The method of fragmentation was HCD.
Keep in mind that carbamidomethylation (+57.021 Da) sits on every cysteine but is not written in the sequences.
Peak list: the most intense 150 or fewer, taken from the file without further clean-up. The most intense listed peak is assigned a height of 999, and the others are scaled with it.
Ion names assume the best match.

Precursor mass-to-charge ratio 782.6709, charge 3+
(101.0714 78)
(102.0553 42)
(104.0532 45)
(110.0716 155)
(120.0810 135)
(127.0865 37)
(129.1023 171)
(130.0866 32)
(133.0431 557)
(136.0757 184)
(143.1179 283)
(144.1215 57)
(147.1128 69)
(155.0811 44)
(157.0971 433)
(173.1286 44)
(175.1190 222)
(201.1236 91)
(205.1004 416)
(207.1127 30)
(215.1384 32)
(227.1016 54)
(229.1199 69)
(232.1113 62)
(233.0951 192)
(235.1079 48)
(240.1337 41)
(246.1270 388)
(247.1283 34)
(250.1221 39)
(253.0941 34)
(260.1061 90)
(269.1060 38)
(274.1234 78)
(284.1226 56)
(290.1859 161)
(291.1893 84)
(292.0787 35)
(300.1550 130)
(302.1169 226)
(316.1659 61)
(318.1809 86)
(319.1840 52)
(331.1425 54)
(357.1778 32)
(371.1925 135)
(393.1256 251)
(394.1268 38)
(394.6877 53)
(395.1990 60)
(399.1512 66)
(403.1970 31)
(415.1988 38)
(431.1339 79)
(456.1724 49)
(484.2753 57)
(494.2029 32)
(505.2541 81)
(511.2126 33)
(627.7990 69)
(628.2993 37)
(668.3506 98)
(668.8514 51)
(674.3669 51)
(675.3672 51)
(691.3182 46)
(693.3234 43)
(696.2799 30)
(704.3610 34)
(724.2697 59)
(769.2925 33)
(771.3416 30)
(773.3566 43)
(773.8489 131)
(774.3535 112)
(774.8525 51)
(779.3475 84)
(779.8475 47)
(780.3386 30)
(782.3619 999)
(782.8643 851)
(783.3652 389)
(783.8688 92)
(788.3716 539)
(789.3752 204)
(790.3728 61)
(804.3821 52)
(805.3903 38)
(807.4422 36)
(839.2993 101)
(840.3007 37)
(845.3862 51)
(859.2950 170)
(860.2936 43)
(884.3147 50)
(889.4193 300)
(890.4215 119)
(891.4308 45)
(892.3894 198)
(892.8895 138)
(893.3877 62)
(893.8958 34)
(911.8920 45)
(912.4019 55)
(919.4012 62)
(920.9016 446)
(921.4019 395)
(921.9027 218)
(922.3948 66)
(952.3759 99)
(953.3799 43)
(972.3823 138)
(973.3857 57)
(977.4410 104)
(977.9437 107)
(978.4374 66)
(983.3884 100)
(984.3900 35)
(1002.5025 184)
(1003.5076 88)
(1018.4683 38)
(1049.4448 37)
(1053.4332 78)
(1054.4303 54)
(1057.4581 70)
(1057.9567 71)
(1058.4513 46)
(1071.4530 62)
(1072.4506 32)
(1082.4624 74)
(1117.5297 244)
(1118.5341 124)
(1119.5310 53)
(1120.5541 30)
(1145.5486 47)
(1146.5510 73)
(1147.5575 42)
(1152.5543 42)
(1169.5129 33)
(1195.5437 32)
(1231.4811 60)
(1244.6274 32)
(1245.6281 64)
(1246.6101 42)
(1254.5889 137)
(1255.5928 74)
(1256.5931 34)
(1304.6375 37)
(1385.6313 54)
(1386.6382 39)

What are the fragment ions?
ion	m/z
y_1	175.12
y_4	505.25
y_6	691.32
y_7	788.37
y_7 2+	394.69
y_8	889.42
y_9	1002.50
y_10	1117.53
y_11	1254.59
y_11 2+	627.80
y_12	1385.63
y_12 2+	693.32
y_14 2+	779.35
y_16 2+	892.39
y_17 2+	920.90
y_18 2+	977.44
y_19 2+	1057.46
b_2	233.10
b_3	393.13
y_7-NH3	771.34
y_17-H2O 2+	911.89
a_2	205.10
int(GPE)	284.12
int(CIG)	331.14
int(PEGD)	399.15
imm. E	102.06
imm. M	104.05
imm. H	110.07
imm. C(cam)	133.04
b_3 iso1	394.13
y_11 2+ iso1	628.30
y_14 2+ iso1	779.85
y_7 iso1	789.38
y_7 iso2	790.37
y_8 iso1	890.42
y_8 iso2	891.43
y_16 2+ iso1	892.89
y_16 2+ iso2	893.39
y_16 2+ iso3	893.90
y_17-H2O 2+ iso1	912.40
y_17 2+ iso1	921.40
y_17 2+ iso2	921.90
y_18 2+ iso1	977.94
y_18 2+ iso2	978.44
y_9 iso1	1003.51
y_19 2+ iso1	1057.96
y_19 2+ iso2	1058.45
y_10 iso1	1118.53
y_10 iso2	1119.53
y_11 iso1	1255.59
y_11 iso2	1256.59
y_12 iso1	1386.64

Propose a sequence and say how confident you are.
TMCIGPEGDMHDITPGECAVR (0.99)